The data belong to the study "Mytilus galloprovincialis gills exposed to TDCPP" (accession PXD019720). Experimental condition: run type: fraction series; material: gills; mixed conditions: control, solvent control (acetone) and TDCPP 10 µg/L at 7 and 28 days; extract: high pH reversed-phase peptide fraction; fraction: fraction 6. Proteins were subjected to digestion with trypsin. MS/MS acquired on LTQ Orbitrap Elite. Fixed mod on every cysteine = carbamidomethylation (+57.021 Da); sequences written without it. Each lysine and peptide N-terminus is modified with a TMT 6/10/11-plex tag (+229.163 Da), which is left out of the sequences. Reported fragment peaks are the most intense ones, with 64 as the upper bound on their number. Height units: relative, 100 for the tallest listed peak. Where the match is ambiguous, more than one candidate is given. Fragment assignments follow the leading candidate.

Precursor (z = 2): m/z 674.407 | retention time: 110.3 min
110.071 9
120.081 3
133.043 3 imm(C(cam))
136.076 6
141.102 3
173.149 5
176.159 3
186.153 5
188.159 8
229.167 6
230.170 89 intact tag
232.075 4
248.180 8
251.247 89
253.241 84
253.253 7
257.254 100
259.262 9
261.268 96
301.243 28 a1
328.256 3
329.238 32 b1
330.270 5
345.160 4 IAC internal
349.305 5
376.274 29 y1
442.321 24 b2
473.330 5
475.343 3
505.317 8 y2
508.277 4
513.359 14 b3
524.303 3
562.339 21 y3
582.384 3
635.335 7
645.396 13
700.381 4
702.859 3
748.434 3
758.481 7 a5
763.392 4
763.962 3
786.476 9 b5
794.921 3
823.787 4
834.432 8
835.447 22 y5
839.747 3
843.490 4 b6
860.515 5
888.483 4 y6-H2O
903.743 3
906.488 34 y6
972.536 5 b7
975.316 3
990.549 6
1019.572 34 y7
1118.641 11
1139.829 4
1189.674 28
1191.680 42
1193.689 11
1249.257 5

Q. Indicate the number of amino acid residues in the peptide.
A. It contains 8 residues.

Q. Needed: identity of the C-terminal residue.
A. Lysine (K)

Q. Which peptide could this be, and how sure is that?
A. VIACIGEK
ID confidence: 99%

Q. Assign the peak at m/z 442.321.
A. m/z 442.321 = b2; the first 2 residues (VI), charge 1+.